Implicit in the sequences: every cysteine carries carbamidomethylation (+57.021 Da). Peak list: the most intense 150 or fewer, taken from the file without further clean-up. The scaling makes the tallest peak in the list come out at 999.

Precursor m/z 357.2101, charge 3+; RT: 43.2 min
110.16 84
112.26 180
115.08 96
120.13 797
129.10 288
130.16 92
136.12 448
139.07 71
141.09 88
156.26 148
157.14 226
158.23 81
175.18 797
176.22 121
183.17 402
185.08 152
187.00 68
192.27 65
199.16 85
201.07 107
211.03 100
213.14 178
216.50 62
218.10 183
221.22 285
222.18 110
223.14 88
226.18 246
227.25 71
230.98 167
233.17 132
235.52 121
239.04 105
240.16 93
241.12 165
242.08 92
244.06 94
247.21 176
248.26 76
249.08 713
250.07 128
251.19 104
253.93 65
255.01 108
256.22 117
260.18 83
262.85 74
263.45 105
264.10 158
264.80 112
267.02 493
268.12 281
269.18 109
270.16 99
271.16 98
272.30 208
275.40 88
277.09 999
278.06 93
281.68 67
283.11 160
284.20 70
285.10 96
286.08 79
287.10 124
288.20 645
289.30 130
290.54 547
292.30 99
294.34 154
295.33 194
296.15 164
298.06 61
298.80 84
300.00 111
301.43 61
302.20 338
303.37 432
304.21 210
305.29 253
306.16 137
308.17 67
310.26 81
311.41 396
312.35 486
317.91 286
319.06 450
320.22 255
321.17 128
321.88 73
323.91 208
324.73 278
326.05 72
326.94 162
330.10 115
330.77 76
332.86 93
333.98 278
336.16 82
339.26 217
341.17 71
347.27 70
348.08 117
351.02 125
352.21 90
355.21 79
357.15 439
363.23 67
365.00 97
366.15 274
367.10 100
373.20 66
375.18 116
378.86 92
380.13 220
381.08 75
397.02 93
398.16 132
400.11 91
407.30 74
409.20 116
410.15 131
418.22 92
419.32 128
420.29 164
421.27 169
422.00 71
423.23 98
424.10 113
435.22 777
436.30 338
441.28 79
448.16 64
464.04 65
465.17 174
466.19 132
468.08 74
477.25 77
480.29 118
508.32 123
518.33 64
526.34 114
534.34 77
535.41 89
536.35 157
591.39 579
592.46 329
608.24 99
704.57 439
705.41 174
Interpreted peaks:
110.16	immonium H
120.13	immonium F
175.18	y1+
288.20	y2+
366.15	b3+
421.27	y7++
435.22	y3+
518.33	b5-H2O+
534.34	y4+
536.35	b5+
591.39	y5+
704.57	y6+
705.41	y6+ M+1
Assignment: VEHLGVFIR
Confidence in the match: 0.99
PTMs: none
Elemental formula: C50H80N14O12
Mass error: +0.4 ppm
Intensity explained: 19%
Cleavages seen: 7 of 8
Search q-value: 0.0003
Precursor neutral mass: 1068.608 Da
Residues the ladder does not order: V1-E2

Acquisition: The biological source of the sample is Methylorubrum extorquens PA1. Conditions of this sample: strain: PA1; material: bacterial cells. Digestion: trypsin. The instrument was Orbitrap Fusion, and the fragmentation method was HCD. MS2 resolution: low (0.5 m/z tolerance).